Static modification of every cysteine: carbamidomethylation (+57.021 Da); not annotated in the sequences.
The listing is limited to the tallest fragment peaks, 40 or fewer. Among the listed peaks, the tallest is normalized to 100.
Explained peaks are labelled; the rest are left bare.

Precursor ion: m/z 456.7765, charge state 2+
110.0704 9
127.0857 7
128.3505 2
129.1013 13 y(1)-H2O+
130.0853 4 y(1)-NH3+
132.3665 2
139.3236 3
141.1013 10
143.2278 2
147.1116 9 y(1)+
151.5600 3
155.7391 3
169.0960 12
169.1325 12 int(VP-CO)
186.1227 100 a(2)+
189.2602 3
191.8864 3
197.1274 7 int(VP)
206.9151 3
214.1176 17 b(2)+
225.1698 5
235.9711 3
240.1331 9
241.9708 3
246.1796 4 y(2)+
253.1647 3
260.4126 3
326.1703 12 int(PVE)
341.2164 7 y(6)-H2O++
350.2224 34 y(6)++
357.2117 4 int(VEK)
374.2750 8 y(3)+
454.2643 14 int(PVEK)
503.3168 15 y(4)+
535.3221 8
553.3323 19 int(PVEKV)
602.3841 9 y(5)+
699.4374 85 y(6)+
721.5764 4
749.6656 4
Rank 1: NVPVEKVK
How sure: 99%
Next best: none
Formula: C41H73N11O12; Theoretical neutral mass: 911.5440 Da; Error: -6.1 ppm; Share of listed intensity explained: 78%; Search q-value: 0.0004; Protein: ATP synthase subunit alpha (atpA, A5FL34); Protein positions: 472-479; Order not shown by the fragments: N1-V2

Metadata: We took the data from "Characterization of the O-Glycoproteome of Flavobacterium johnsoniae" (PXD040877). organism=Flavobacterium johnsoniae UW101. Conditions of this sample: strain: UW101; material: soluble fraction; extract: SDS-PAGE gel bands, trypsin digest. Proteins were proteolysed with trypsin. Mass spectrometer used: Orbitrap Fusion Lumos.